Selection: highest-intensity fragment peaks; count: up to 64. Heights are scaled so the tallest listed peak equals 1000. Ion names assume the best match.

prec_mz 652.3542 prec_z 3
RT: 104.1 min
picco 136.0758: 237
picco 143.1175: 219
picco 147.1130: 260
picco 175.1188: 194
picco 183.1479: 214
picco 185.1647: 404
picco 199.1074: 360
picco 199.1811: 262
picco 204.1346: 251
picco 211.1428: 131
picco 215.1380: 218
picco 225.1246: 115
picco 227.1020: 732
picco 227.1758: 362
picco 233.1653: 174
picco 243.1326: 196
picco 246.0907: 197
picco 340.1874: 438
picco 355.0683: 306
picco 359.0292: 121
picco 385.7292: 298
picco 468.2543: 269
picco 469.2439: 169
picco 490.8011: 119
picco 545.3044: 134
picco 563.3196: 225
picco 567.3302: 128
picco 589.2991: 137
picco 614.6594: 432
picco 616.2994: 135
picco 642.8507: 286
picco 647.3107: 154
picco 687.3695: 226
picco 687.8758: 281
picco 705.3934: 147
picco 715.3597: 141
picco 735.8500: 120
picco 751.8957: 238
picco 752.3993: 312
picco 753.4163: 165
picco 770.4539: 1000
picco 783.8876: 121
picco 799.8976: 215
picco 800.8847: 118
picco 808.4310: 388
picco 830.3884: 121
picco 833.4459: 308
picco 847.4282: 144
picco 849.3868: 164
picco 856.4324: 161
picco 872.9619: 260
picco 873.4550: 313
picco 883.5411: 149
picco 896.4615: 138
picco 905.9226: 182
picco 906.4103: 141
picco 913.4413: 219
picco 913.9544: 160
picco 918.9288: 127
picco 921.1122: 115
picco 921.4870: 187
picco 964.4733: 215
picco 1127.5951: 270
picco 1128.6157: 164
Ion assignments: 770.4539 is y7 | 340.1874 is b3 | 614.6594 is y16^3+ | 808.4310 is y14^2+ | 752.3993 is y13^2+ isotope | 385.7292 is y7^2+ | 687.8758 is y12^2+ isotope | 1127.5951 is y10 | 147.1130 is y1 | 872.9619 is y15^2+ | 204.1346 is y2 | 751.8957 is y13^2+ | 687.3695 is y12^2+ | 183.1479 is a2 | 921.4870 is y16^2+ | 753.4163 is y7-17 | 883.5411 is y8 | 896.4615 is b16-17^2+ | 616.2994 is int. PEIEF | 545.3044 is y5 | 211.1428 is b2
Peptide call: IPEIEFVDELPKNNLGK (confident, 99%)
Mods: none | Chemical formula: C89H143N21O28 | Calculated monoisotopic mass: 1954.0411 Da | Mass error: -0.2 ppm | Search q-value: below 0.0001 | From protein: Acyl-CoA ligase (BATR1942_20805, A0ABM5M4F2) | Species: Bacillus atrophaeus | Order taken from the database: F6-V7, D8-E9, P11-K12, N13-L15

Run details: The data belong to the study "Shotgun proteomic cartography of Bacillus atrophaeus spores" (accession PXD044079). The material is from Bacillus atrophaeus ATCC 9372. Shotgun proteomics was used to catalogue the proteome of Bacillus atrophaeus spores, a biological indicator used to test decontamination procedures. Four spore protein samples were analysed. Digestion was done with trypsin. Measurements were performed with Q Exactive HF as the instrument.